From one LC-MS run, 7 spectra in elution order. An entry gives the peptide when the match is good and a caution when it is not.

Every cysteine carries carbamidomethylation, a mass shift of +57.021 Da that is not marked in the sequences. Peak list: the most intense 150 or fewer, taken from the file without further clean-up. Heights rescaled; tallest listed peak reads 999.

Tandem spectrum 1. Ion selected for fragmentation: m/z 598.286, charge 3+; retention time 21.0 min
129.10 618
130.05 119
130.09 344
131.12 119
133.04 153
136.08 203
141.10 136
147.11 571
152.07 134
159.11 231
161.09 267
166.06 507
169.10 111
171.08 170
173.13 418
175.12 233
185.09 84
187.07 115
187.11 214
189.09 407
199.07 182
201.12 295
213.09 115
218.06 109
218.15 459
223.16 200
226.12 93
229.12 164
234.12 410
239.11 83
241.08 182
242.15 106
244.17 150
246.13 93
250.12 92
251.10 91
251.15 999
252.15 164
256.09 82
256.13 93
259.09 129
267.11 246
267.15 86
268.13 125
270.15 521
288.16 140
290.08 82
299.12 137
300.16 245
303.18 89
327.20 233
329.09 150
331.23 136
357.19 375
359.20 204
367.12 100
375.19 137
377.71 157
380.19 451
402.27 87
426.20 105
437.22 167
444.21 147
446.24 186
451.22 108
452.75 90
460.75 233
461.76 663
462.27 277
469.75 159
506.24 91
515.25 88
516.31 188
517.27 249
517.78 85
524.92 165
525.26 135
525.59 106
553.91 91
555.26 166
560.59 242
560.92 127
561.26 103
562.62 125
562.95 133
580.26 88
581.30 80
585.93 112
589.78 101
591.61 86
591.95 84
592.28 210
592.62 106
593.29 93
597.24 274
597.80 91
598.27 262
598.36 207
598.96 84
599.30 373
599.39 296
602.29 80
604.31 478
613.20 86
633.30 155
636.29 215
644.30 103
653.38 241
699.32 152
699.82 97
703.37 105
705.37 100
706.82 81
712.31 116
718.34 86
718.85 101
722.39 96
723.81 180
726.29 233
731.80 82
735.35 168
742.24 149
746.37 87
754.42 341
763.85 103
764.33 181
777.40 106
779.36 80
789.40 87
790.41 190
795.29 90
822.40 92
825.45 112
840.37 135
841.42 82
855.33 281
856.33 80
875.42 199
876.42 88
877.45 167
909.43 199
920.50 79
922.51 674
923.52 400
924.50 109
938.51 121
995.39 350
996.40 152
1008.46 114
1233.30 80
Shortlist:
1. IHEGCEEP[Oxidation]ATHNALAK, strong
Fragment ions: 147.11 = y_1, 218.15 = y_2, 331.23 = y_3, 402.27 = y_4, 516.31 = y_5, 653.38 = y_6, 754.42 = y_7, 377.71 = y_7²⁺, 825.45 = y_8, 938.51 = y_9, 469.75 = y_9²⁺, 840.37 = y_15²⁺, 560.59 = y_15³⁺, 251.15 = b_2, 380.19 = b_3, 437.22 = b_4, 299.12 = b_5²⁺, 726.29 = b_6, 855.33 = b_7, 731.80 = b_13²⁺, 129.10 = y_1-H2O, 130.09 = y_1-NH3, 201.12 = y_2-NH3, 920.50 = y_9-H2O, 460.75 = y_9-H2O²⁺, 223.16 = a_2, 592.28 = precursor-H2O³⁺, 133.04 = Imm-C(cam), 252.15 = b_2+i, 560.92 = y_15³⁺+i, 561.26 = y_15³⁺+2i, 592.62 = precursor-H2O³⁺+i, 856.33 = b_7+i

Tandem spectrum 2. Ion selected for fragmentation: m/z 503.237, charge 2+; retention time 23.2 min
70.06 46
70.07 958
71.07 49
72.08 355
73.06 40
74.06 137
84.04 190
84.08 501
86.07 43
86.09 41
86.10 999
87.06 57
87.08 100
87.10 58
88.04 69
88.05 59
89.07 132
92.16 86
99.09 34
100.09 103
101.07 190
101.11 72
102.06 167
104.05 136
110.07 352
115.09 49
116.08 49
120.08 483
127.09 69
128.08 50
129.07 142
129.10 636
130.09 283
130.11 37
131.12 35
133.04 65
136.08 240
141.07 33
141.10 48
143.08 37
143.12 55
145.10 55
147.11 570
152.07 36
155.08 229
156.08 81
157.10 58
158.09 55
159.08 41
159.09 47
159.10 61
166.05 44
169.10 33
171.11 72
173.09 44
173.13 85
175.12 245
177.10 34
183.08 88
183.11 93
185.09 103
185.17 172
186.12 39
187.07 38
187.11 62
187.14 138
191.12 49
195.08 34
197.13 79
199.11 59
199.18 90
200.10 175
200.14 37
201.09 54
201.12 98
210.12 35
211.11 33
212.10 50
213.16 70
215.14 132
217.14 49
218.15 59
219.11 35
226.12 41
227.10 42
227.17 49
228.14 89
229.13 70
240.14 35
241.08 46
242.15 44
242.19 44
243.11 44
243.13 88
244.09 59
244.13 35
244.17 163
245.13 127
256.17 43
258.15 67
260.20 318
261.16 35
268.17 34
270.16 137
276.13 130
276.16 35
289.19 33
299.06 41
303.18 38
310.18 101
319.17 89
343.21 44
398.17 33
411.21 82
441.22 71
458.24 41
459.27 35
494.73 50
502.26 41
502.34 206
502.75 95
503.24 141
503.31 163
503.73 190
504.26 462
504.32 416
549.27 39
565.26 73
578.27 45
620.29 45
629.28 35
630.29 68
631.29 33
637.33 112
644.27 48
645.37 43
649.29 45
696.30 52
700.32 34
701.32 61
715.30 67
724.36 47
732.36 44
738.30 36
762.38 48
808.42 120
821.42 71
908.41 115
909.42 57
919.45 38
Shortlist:
1. PGLCHMYK, moderate
Fragment ions: 147.11 = y_1, 310.18 = y_2, 441.22 = y_3, 578.27 = y_4, 738.30 = y_5, 908.41 = y_7, 155.08 = b_2, 268.17 = b_3, 565.26 = b_5, 696.30 = b_6, 129.10 = y_1-H2O, 130.09 = y_1-NH3, 127.09 = a_2, 503.24 = precursor²⁺, 70.07 = Imm-P, 84.08 = Imm-K-NH3, 86.10 = Imm-L/I, 101.11 = Imm-K, 104.05 = Imm-M, 110.07 = Imm-H, 133.04 = Imm-C(cam), 136.08 = Imm-Y, 71.07 = Imm-P+i, 87.10 = Imm-L/I+i, 130.11 = y_1-H2O+i, 909.42 = y_7+i

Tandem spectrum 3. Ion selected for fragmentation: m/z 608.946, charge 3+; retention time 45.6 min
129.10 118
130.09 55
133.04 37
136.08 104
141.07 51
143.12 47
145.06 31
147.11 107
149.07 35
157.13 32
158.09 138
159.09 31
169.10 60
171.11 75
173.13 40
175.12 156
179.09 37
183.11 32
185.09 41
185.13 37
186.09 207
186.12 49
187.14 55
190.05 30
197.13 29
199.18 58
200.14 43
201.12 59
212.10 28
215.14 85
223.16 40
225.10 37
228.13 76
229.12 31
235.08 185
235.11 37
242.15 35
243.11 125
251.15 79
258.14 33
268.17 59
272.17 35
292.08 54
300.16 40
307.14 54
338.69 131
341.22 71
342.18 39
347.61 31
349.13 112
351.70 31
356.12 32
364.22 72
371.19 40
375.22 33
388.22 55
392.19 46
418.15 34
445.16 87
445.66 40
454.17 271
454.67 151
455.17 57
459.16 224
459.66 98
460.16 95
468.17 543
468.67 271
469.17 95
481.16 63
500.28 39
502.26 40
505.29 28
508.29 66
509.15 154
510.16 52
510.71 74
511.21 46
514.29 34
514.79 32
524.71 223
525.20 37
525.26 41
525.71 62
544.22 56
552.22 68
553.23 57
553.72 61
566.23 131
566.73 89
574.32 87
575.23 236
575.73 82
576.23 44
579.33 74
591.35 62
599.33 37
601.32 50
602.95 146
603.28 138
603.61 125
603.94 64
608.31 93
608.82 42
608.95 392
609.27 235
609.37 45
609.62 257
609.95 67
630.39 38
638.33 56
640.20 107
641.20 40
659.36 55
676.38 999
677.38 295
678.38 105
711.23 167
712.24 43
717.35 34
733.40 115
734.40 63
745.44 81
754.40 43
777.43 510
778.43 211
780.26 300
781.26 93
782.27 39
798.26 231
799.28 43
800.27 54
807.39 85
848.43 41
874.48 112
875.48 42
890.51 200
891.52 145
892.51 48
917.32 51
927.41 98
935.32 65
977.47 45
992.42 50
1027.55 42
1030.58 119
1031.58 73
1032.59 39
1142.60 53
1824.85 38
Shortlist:
1. HN[Ammonia-loss]NCMASHLTPAVYAR, moderate
2. HNN[Ammonia-loss]CMASHLTPAVYAR, very weak
The site of the modification is ambiguous.
Fragment ions (best match): 175.12 = y_1, 508.29 = y_4, 579.33 = y_5, 676.38 = y_6, 338.69 = y_6²⁺, 777.43 = y_7, 890.51 = y_8, 514.29 = y_9²⁺, 235.08 = b_2, 349.13 = b_3, 509.15 = b_4, 640.20 = b_5, 711.23 = b_6, 798.26 = b_7, 935.32 = b_8, 468.17 = b_8²⁺, 524.71 = b_9²⁺, 575.23 = b_10²⁺, 158.09 = y_1-NH3, 392.19 = y_3-NH3, 659.36 = y_6-NH3, 505.29 = y_9-H2O²⁺, 347.61 = b_6-NH3²⁺, 780.26 = b_7-H2O, 917.32 = b_8-H2O, 459.16 = b_8-H2O²⁺, 566.23 = b_10-H2O²⁺, 481.16 = a_4, 602.95 = precursor-H2O³⁺, 608.95 = precursor³⁺, 143.12 = internal-AV-CO, 169.10 = internal-PA, 171.11 = internal-AV, 187.14 = internal-LT-CO, 197.13 = internal-LT-H2O, 215.14 = internal-LT, 223.16 = internal-HL-CO, 225.10 = internal-SH, 235.11 = internal-YA, 251.15 = internal-HL, 268.17 = internal-PAV, 292.08 = internal-CM, 502.26 = internal-PAVYA, 133.04 = Imm-C(cam), 136.08 = Imm-Y, 459.66 = b_8-H2O²⁺+i, 460.16 = b_8-H2O²⁺+2i, 468.67 = b_8²⁺+i, 469.17 = b_8²⁺+2i, 510.16 = b_4+i, 514.79 = y_9²⁺+i, 566.73 = b_10-H2O²⁺+i, 575.73 = b_10²⁺+i, 576.23 = b_10²⁺+2i, 603.28 = precursor-H2O³⁺+i, 603.61 = precursor-H2O³⁺+2i, 603.94 = precursor-H2O³⁺+3i, 641.20 = b_5+i, 677.38 = y_6+i, 678.38 = y_6+2i, 712.24 = b_6+i, 778.43 = y_7+i, 781.26 = b_7-H2O+i

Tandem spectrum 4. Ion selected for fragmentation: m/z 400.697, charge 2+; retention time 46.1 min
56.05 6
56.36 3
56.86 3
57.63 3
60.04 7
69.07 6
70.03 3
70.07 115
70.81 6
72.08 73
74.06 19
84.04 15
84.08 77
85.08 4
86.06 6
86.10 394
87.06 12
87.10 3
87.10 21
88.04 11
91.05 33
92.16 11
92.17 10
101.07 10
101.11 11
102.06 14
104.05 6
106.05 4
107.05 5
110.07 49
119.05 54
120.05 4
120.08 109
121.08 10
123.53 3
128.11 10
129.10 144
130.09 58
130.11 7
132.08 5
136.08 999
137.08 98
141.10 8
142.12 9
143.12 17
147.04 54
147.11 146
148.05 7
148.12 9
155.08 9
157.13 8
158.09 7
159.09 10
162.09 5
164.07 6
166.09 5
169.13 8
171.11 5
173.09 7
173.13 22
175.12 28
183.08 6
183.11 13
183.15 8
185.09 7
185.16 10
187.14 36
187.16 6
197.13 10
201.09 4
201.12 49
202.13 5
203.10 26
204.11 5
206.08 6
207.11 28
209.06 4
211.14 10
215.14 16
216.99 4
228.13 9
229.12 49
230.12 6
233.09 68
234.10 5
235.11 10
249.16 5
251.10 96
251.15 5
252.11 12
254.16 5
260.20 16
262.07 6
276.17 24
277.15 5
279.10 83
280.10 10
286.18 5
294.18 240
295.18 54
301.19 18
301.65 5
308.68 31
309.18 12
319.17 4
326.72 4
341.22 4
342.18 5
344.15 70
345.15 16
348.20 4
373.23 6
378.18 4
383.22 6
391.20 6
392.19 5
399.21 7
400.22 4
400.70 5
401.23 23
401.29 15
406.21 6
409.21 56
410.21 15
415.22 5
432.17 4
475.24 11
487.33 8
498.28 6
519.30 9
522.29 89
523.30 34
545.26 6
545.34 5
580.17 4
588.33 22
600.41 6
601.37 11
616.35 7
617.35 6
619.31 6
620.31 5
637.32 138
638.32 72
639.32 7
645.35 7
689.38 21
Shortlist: no reliable match

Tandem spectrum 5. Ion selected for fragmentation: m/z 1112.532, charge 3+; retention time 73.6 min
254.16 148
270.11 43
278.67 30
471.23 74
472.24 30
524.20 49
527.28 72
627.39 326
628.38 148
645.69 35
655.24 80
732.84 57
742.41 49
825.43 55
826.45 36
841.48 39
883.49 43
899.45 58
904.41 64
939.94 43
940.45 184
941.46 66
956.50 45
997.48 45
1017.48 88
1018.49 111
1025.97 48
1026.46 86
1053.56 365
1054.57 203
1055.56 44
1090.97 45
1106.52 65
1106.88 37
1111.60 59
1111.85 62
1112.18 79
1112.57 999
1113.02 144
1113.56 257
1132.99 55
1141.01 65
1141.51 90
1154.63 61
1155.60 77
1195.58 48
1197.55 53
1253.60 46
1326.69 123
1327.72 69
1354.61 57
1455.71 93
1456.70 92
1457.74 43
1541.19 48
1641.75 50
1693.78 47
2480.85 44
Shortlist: no confident match

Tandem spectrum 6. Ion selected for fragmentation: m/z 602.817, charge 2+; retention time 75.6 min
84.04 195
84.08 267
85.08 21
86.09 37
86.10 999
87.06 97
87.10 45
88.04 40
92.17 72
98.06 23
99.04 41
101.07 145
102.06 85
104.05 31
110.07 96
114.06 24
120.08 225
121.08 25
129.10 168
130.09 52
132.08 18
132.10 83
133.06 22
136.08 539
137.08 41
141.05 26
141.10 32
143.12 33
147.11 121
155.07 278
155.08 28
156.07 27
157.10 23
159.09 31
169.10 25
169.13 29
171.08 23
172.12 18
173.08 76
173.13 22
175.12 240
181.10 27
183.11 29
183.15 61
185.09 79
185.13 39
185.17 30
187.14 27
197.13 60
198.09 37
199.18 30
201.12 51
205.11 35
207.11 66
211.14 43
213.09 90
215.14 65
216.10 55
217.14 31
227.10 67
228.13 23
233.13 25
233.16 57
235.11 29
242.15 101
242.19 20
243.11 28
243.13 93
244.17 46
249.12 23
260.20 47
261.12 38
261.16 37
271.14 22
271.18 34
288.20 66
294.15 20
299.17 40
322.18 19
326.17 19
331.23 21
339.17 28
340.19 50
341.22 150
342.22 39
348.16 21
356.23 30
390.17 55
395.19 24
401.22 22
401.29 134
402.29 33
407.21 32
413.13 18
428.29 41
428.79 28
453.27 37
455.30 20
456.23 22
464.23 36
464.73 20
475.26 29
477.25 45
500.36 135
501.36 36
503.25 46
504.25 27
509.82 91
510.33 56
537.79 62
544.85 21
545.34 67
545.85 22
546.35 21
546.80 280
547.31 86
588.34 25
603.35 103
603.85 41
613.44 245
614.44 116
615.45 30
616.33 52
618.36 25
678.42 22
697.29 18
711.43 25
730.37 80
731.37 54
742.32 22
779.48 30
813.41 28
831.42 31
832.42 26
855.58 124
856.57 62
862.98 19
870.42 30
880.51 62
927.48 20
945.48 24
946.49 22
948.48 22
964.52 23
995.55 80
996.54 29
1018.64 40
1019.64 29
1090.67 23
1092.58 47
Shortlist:
1. YPELLNTNQL, strong
Protein match: Secretogranin-2 (Scg2, Q03517)
Fragment ions: 132.10 = y_1, 475.26 = y_4, 261.12 = b_2, 390.17 = b_3, 503.25 = b_4, 616.33 = b_5, 730.37 = b_6, 831.42 = b_7, 945.48 = b_8, 242.15 = y_2-H2O, 243.13 = y_2-NH3, 927.48 = y_8-NH3, 243.11 = b_2-H2O, 813.41 = b_7-H2O, 233.13 = a_2, 588.34 = a_5, 340.19 = internal-PEL, 341.22 = internal-LLN, 453.27 = internal-PELL, 84.04 = Imm-E-H2O, 86.10 = Imm-L/I, 87.06 = Imm-N, 101.07 = Imm-Q, 102.06 = Imm-E, 136.08 = Imm-Y, 87.10 = Imm-L/I+i, 137.08 = Imm-Y+i, 342.22 = internal-LLN+i, 504.25 = b_4+i, 731.37 = b_6+i, 832.42 = b_7+i

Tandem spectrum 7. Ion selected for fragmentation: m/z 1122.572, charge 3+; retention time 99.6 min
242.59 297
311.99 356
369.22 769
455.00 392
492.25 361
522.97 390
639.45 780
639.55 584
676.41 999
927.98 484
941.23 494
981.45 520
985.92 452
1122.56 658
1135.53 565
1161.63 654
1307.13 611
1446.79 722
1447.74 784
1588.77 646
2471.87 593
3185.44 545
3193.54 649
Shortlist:
1. LSYGAFTNQIFASTSTDLPTSPTSEAPPLPPR with an M+2 precursor, weak
2. LSYGAFTN[Deamidated]QIFASTSTDLPTSPTSEAPPLPPR with an M+1 precursor, very weak
The 1 Da shift has two readings: isotope or deamidation.
Fragment ions (best match): 369.22 = y_3, 676.41 = y_6, 1161.63 = y_11, 1446.79 = y_14, 492.25 = b_5, 1588.77 = b_15

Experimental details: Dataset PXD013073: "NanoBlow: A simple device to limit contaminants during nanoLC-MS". Taxonomy: Mus musculus. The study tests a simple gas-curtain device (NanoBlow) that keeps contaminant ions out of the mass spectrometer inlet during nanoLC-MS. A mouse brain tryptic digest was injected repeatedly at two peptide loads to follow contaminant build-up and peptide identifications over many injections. Sample details: material: brain tryptic digest; dose: 100 ng peptide injected. Protein cleavage by trypsin. MS2 spectra: HCD, acquired on Q Exactive.